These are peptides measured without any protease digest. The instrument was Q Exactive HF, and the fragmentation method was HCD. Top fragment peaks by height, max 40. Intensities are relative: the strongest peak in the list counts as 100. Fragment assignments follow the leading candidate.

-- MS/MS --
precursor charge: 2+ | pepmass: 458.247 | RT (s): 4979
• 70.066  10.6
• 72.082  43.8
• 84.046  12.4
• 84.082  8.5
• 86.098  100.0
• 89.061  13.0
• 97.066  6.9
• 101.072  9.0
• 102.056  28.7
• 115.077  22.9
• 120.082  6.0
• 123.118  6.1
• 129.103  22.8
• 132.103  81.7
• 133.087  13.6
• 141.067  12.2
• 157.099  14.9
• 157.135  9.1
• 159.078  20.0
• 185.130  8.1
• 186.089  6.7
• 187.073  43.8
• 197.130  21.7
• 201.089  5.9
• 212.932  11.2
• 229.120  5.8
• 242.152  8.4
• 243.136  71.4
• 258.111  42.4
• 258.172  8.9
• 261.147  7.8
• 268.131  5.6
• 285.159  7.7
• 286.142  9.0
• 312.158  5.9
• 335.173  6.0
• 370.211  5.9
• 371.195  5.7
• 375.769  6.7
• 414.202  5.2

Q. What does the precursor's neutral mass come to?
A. (m/z − 1.00728) × 2 = 914.479 Da.

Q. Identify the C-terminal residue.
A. Leucine or isoleucine, symbol L/I.

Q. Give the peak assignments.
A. [(132.103, "y(1) +L"), (261.147, "y(2) +E"), (187.073, "b(2) +GE"), (258.111, "b(3) +A"), (371.195, "b(4) +L"), (243.136, "y(2)-H2O"), (159.078, "a(2)"), (129.103, "int GV-CO"), (157.099, "int GV"), (157.135, "int AL-CO"), (185.130, "int AL"), (186.089, "int QG"), (201.089, "int EA"), (229.120, "int VE"), (242.152, "int LQ"), (268.131, "int GVE-H2O"), (285.159, "int QGV"), (286.142, "int GVE"), (370.211, "int ALQG"), (414.202, "int QGVE"), (72.082, "imm. V"), (84.046, "imm. E-H2O"), (86.098, "imm. L/I"), (101.072, "imm. Q"), (102.056, "imm. E")]

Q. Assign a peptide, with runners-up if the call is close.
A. GEALQGVEL
Assignment confidence: 0.95